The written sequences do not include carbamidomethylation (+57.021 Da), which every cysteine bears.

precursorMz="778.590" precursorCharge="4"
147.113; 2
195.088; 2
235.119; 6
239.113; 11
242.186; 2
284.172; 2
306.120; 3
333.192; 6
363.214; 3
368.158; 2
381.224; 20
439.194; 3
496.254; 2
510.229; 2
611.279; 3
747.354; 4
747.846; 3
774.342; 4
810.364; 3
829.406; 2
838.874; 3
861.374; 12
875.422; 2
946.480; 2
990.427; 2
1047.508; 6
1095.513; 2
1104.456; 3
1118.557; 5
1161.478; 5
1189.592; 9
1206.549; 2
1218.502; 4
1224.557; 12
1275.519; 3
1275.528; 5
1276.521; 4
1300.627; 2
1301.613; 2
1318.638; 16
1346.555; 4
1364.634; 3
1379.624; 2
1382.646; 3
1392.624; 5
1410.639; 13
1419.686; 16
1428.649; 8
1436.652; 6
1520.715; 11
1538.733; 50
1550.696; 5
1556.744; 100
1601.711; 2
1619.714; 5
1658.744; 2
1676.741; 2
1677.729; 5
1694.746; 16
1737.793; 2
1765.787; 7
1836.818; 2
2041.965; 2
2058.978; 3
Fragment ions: 147.113 -> y1, 284.172 -> y2, 381.224 -> y3, 496.254 -> y4, 611.279 -> y5, 774.342 -> y6, 861.374 -> y7, 990.427 -> y8, 1104.456 -> y10, 1161.478 -> y11, 1218.502 -> y12, 1275.528 -> y13, 1346.555 -> y14, 242.186 -> b2, 829.406 -> b8, 1379.624 -> b15, 1436.652 -> b16, 1550.696 -> b18, 1694.746 -> b20, 1765.787 -> b21, 1836.818 -> b22, 363.214 -> y3-H2O, 1619.714 -> b19-H2O, 810.364 -> b19-H2O++, 1676.741 -> b20-H2O, 1677.729 -> b20-NH3, 838.874 -> b20-H2O++, 1737.793 -> a21, 1276.521 -> y13 M+1
Possible identities:
* LKTENAGDQHGGGGGGGGSGAAGGGGGESYDDPHK, 99%
Modifications: none
Molecular formula: C124H187N43O52
Intensity explained: 30%
Cleavages seen: 19 of 34
Taxon: Cricetulus griseus
Neutral mass: 3110.331 Da

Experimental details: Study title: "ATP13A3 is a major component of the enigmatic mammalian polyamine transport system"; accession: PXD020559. The origin of the sample is Cricetulus griseus. Experimental condition: strain: CHO cells; material: cells; extract: membrane fraction. Protein cleavage by trypsin. The spectra were recorded on Q Exactive HF. The software merged each recognised isotope cluster into one peak at charge 1.